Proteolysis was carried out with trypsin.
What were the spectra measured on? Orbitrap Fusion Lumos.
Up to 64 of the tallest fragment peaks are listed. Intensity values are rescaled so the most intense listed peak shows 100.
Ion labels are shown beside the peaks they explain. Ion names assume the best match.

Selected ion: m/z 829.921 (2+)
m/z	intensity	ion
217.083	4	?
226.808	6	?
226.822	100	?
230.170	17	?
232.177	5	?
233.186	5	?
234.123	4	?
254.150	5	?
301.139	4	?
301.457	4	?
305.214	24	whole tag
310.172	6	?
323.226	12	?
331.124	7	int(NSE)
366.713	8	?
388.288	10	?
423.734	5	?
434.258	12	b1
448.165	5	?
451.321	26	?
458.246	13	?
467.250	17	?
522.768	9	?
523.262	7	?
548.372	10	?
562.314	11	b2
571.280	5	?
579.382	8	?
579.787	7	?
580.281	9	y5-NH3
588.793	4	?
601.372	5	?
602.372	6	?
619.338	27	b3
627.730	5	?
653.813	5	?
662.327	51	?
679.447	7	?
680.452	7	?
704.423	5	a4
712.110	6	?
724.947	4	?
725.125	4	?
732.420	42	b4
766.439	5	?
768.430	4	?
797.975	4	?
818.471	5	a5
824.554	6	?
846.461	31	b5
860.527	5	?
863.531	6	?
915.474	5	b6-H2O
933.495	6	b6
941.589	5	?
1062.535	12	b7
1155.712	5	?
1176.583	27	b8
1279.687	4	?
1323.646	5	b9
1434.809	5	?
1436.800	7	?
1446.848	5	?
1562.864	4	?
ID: [+304.2071]-EQGLNSENFVAF (confidence 99%)
Intensity explained: 32%
Backbone bonds with an ion: 9 of 11
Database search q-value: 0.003
Termini: one end was not made by the enzyme